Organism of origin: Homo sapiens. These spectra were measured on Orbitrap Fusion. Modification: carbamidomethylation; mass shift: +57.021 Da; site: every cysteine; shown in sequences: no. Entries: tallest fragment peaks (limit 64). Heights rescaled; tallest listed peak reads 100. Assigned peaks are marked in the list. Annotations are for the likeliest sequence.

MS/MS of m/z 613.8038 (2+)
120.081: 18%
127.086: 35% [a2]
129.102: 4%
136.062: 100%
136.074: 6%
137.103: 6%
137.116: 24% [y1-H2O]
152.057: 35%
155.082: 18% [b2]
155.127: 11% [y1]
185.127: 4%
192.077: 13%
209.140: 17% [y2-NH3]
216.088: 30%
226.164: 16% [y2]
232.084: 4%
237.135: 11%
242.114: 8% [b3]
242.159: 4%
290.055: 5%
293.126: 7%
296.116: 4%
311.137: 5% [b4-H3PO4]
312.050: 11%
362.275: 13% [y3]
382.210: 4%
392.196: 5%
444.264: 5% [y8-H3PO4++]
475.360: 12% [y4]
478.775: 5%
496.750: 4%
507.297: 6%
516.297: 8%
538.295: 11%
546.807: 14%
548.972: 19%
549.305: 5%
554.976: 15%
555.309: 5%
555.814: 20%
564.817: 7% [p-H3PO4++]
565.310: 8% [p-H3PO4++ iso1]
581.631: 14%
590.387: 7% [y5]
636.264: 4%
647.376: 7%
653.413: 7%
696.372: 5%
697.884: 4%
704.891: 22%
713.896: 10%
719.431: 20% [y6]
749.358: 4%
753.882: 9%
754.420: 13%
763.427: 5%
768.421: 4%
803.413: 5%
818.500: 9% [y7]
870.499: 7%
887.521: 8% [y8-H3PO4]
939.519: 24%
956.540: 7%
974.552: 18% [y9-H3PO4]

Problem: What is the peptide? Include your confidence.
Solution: GPSS(+79.97)VEDIK(+8.01)AK(+8.01) - very strong, 98%

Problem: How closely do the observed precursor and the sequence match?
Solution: Calc. m/z 613.8036, error +0.3 ppm.

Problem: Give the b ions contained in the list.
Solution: b2 and b3.